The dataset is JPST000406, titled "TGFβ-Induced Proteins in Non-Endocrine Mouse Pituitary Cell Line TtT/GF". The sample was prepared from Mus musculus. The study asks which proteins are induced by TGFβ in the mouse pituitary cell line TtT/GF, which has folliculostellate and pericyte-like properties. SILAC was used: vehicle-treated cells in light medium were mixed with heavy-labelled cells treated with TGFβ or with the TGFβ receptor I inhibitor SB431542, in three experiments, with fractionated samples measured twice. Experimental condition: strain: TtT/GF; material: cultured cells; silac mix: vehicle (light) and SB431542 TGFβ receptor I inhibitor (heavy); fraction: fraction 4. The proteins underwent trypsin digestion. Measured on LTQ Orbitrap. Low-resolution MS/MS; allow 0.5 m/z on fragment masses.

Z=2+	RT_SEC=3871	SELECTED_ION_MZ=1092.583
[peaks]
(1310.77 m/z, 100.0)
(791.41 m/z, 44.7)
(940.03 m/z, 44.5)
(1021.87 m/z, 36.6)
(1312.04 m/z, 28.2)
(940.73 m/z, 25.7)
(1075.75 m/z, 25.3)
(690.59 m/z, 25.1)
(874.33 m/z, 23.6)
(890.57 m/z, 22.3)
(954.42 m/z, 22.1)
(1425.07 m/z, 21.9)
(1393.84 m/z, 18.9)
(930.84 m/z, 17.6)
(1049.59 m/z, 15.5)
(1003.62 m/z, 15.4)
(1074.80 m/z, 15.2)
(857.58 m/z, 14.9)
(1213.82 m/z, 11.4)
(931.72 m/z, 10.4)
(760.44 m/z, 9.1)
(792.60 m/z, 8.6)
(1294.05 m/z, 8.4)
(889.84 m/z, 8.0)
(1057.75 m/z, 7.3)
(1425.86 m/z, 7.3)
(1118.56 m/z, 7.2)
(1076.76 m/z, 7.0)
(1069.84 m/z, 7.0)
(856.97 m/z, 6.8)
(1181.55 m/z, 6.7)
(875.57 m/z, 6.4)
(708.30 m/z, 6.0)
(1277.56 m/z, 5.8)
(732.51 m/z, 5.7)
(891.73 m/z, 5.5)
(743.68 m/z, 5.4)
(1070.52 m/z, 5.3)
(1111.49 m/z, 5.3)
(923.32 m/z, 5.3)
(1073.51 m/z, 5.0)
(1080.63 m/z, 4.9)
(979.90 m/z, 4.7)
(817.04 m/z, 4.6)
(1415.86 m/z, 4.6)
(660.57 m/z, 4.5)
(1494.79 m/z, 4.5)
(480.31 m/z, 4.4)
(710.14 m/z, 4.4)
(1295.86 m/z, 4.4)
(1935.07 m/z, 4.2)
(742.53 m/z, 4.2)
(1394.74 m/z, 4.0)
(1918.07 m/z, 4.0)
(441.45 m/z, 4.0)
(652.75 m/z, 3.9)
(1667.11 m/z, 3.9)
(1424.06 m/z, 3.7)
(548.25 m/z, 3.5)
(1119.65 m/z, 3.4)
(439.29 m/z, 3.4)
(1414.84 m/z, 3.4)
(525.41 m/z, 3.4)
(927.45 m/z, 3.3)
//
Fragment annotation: y6 (690.59), y7 (791.41), y8 (890.57), y9 (1003.62), y11 (1213.82), y12 (1310.77), y13 (1425.07), y15 (1667.11), y17^2 (940.03), y18^2 (1021.87), b7 (760.44), b8 (874.33), b11 (1181.55), b13 (1393.84), b14 (1494.79), b18 (1935.07), b7-H2O (742.53), b8-NH3 (857.58), b9-NH3 (954.42), b18-NH3 (1918.07), a7 (732.51), y7 iso1 (792.60), b13 iso1 (1394.74)
Assignment: AAYPDLENPPLIVTPSQQPK(+6.02) (confidence 0.99)
Calculated monoisotopic mass: 2183.1570 Da; Bonds covered: 11 of 19; From protein: Arginine--tRNA ligase, cytoplasmic (Rars1, Q9D0I9); Protein positions: 90-109; Organism: Mus musculus; Precursor neutral mass: 2183.151 Da